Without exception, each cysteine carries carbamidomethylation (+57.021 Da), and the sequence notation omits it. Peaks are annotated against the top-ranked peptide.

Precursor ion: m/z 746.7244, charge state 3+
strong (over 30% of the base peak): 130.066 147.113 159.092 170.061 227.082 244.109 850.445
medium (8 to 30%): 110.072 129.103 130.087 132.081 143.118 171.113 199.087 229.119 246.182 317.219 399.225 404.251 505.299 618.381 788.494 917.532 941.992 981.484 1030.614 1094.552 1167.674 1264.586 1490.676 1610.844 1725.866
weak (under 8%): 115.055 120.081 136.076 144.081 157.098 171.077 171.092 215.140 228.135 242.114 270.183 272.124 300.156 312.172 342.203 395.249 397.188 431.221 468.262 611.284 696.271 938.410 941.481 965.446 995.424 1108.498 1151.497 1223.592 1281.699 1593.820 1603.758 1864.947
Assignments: 147.113 y1, 246.182 y2, 317.219 y3, 404.251 y4, 505.299 y5, 618.381 y6, 788.494 y8, 917.532 y9, 1030.614 y10, 1167.674 y11, 1281.699 y12, 1610.844 y15, 1725.866 y16, 941.481 y18^2+, 244.109 b2, 129.103 y1-H2O, 130.087 y1-NH3, 1593.820 y15-NH3, 1864.947 y18-NH3, 1490.676 b14-NH3, 1603.758 b15-NH3, 143.118 internal GI-CO, 157.098 internal GV, 171.113 internal GI, 215.140 internal IT, 228.135 internal GIG, 270.183 internal IGV, 272.124 internal GVD, 300.156 internal LEG, 110.072 immonium H, 159.092 immonium W
Ranking:
- WGIGVDSNQNHLEGIITSAVK (firm)
PTMs: none | Elemental formula: C98H156N28O32 | Precursor mass error: +3.3 ppm | Bond coverage: 15 of 20 | From protein: BMP family ABC transporter substrate-binding protein (FUT82_12460, A0AAE6M7N3) | Precursor neutral mass: 2237.151 Da | Order taken from the database: W1-G2, G4-V5, S7-Q9, G14-I15

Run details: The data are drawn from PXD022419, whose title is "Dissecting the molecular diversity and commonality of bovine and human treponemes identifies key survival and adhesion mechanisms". Sample details: material: cell pellet. The protease used was trypsin. Which instrument? Q Exactive.